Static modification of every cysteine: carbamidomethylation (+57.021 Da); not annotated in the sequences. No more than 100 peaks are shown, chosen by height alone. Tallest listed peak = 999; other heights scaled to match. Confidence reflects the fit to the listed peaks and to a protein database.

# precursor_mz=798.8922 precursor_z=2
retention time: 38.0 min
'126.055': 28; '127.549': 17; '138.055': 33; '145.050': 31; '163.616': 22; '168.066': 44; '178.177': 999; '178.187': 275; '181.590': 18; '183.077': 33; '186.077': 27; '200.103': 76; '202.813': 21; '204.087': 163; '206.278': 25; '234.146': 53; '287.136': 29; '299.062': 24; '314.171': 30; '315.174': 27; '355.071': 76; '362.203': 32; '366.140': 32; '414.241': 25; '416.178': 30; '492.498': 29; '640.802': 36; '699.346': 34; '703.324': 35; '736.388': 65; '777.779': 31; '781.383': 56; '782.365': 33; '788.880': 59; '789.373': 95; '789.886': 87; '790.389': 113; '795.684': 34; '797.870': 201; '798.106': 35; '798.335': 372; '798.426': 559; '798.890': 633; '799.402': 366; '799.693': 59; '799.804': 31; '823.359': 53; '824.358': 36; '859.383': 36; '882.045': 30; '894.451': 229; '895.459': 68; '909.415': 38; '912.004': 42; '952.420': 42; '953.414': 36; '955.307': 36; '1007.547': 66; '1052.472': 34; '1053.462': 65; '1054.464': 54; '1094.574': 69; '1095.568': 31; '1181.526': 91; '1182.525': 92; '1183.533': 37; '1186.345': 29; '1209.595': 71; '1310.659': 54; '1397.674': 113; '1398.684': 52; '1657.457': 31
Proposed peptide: AQSTDSLGTSSSLQSK (99%)
Mods: none
Molecular formula: C63H109N19O29
Mass error: +3.7 ppm
Explained intensity: 29%
Protein: Rab GTPase-binding effector protein 1 (Rabep1, O35551)
Observed mass: 1595.770 Da
Fragment assignments:
m/z 183.077: b2-NH3
m/z 200.103: b2
m/z 234.146: y2
m/z 287.136: b3
m/z 362.203: y3
m/z 699.346: y14 2+
m/z 703.324: b7
m/z 736.388: y7
m/z 789.886: precursor-H2O 2+
m/z 790.389: precursor-NH3 2+
m/z 798.890: precursor 2+
m/z 894.451: y9
m/z 895.459: y9 M+1
m/z 1007.547: y10
m/z 1094.574: y11
m/z 1209.595: y12
m/z 1310.659: y13
m/z 1397.674: y14
m/z 1398.684: y14 M+1

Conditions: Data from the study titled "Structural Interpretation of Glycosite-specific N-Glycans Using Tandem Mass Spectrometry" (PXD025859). Sample conditions: organism: Mus musculus; material: brain; treatment: fucosidase. Enzymatic digestion was performed using trypsin. Fragmentation: HCD; instrument: Orbitrap Fusion Lumos.